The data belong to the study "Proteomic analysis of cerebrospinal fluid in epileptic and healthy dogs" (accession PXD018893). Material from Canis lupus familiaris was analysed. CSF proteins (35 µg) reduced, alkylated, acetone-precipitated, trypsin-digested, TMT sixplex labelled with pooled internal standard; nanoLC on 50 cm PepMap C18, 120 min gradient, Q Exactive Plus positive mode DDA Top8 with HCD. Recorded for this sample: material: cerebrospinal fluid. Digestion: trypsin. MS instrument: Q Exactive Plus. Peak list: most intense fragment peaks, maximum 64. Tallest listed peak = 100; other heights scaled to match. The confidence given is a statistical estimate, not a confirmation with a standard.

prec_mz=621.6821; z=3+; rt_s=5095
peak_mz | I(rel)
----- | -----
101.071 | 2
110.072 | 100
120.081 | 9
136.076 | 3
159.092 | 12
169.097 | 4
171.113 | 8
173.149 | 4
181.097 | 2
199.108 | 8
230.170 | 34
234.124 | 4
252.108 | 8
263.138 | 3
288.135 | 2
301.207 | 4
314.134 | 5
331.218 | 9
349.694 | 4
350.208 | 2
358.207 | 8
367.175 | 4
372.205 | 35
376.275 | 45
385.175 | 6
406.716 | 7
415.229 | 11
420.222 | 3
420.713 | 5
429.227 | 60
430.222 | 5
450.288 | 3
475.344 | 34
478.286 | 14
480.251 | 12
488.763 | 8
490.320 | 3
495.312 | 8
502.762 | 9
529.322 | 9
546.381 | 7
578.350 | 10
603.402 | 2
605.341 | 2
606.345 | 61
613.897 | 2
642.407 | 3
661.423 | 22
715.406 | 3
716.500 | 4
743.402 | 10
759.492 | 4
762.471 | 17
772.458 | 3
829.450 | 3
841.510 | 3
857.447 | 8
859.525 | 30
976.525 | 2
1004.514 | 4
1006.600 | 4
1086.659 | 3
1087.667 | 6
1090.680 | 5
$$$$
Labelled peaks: 101.071 = Imm-Q, 110.072 = Imm-H, 120.081 = Imm-F, 159.092 = Imm-W, 171.113 = int PT-CO, 181.097 = int PT-H2O, 199.108 = int PT, 230.170 = whole tag, 252.108 = int HN, 288.135 = int TW, 331.218 = b1, 372.205 = b4^2+, 376.275 = y1, 420.222 = b5-H2O^2+, 420.713 = b5-NH3^2+, 429.227 = b5^2+, 450.288 = a2, 475.344 = y2, 478.286 = b2, 502.762 = b6^2+, 578.350 = a3, 606.345 = b3, 661.423 = y3, 715.406 = a4, 743.402 = b4, 762.471 = y4, 829.450 = a5, 841.510 = y5-H2O, 857.447 = b5, 859.525 = y5, 976.525 = a6, 1004.514 = b6, 1006.600 = y6
Possible peptides: {"[TMT6plex]-TFQHNFPTWVK[TMT6plex]": 0.99}
PTMs: a TMT 6/10/11-plex tag on the N-terminus and a TMT 6/10/11-plex tag on K11; Mass error: -0.0 ppm